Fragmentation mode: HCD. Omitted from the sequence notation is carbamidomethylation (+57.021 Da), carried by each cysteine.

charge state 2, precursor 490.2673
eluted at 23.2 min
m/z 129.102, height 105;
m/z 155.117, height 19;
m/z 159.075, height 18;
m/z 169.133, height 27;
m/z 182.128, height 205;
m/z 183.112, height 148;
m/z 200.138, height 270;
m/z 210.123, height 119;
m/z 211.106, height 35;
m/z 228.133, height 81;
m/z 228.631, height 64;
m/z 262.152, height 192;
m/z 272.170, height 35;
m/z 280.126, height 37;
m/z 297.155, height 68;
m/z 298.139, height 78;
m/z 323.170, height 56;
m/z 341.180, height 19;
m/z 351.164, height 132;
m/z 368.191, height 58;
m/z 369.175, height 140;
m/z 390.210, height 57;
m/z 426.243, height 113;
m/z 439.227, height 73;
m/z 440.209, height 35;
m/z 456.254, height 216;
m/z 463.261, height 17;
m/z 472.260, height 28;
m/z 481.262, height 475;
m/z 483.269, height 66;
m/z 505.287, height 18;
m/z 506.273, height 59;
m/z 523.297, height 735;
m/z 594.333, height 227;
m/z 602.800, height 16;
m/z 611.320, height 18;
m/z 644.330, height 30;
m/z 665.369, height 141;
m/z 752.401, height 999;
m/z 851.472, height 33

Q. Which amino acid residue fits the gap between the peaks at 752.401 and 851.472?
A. Gap 99.071: valine (V), residue mass 99.068.

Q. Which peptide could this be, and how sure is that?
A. QVSAAPPGPR
Est. probability: 99%
Other candidates: none in contention

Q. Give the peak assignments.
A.
* 159.075 = internal SA
* 200.138 = a2
* 210.123 = b2-H2O
* 211.106 = b2-NH3
* 228.133 = b2
* 262.152 = y5²⁺
* 272.170 = y2
* 297.155 = b3-H2O
* 298.139 = b3-NH3
* 323.170 = internal APPG
* 368.191 = b4-H2O
* 369.175 = b4-NH3
* 426.243 = y4
* 439.227 = b5-H2O
* 440.209 = b5-NH3
* 481.262 = precursor-H2O²⁺
* 506.273 = y5-NH3
* 523.297 = y5
* 594.333 = y6
* 665.369 = y7
* 752.401 = y8
* 851.472 = y9

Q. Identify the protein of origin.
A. Immunoglobulin superfamily member 8 (IGSF8, Q969P0), residues 154 to 163.

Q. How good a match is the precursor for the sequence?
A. The calculated value is m/z 490.2696, and the resulting error is -4.7 ppm.

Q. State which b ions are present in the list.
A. b2.

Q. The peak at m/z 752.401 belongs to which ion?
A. m/z 752.401 is labelled y8, which refers to the last 8 residues (SAAPPGPR), charge 1+.